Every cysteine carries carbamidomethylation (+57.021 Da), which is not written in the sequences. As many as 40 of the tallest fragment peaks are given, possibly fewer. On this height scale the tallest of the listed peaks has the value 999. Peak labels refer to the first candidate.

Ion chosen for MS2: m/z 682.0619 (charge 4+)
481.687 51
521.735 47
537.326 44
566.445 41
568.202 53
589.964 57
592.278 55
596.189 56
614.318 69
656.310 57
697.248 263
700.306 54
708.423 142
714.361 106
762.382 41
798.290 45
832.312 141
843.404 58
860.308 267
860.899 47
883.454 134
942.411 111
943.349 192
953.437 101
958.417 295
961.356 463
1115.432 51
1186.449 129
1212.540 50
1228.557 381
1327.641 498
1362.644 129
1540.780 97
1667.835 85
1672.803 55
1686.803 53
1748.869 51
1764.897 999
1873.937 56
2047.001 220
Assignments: b5 (568.202), y6 (614.318), b6 (697.248), a7 (832.312), y8 (843.404), b7 (860.308), b8-18 (943.349), y9 (958.417), b8 (961.356), b10 (1115.432), b11 (1186.449), y12 (1228.557), y13 (1327.641), y17 (1667.835), y18 (1764.897)
Best candidate: GEHDEEYTPGALVVGNVDNDSSGHVK (0.90)
PTMs: none
Monoisotopic mass: 2724.2263 Da
Intensity explained: 67%
Bonds covered: 12 of 25
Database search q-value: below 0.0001
Neutral mass: 2724.218 Da

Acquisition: This sample is of Phytophthora nicotianae origin. Experimental condition: material: zoospore flagella membrane fraction; time: zoospore stage; medium: V8 liquid medium, then 2% water agar for 7 days, zoospores released in water; extract: membrane-enriched (Mem-PER), SDS-PAGE gel band in-gel tryptic digest. The proteins were cleaved with trypsin. MS instrument: timsTOF Pro.